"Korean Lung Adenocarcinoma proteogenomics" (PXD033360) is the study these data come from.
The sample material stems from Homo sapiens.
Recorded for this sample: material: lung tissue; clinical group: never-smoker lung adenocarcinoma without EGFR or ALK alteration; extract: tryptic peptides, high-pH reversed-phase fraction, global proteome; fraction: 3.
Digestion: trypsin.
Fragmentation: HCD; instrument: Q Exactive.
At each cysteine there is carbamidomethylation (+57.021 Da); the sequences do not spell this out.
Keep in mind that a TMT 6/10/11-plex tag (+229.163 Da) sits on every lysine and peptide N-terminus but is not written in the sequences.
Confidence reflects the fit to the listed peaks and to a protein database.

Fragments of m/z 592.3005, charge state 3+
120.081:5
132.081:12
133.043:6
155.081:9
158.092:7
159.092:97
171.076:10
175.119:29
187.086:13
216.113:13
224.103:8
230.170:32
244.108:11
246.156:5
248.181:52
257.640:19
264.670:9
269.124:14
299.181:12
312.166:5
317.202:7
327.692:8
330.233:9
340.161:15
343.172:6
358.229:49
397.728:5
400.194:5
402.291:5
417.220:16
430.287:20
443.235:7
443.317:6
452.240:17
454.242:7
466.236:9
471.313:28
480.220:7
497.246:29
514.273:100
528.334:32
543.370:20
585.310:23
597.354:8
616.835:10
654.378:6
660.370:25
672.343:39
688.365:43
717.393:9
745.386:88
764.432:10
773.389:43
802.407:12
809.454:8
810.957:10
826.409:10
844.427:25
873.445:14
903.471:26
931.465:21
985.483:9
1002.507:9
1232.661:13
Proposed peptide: QLGCGWATSAPGNAR
Confidence: very strong, 99%
Modified residues: only the fixed ones | Molecular formula: C72[13C]4H120N23[15N]O23S | Theoretical neutral mass: 1773.8783 Da | Cleavages seen: 13 of 14 | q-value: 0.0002 | Protein: Scavenger receptor cysteine-rich domain-containing protein DMBT1 (DMBT1, Q9UGM3) | Neutral mass: 1773.880 Da
Fragment annotation:
514.27,y5
159.09,Imm-W
745.39,b5
358.23,b1
773.39,y8
688.37,b4
672.34,y7
528.33,b3
230.17,cleaved tag
497.25,y5-NH3
175.12,y1
471.31,b2
903.47,a6
660.37,a4
844.43,y9
585.31,y6
931.47,b6
257.64,y5^2+
417.22,y4
340.16,APGN internal
269.12,PGN internal
216.11,GW-CO internal
244.11,GW internal
826.41,y9-H2O
985.48,b7-NH3
330.23,a1
1002.51,b7
717.39,a5
155.08,PG internal
158.09,y1-NH3
133.04,Imm-C(cam)
343.17,y3-NH3
443.32,a2
400.19,y4-NH3
246.16,y2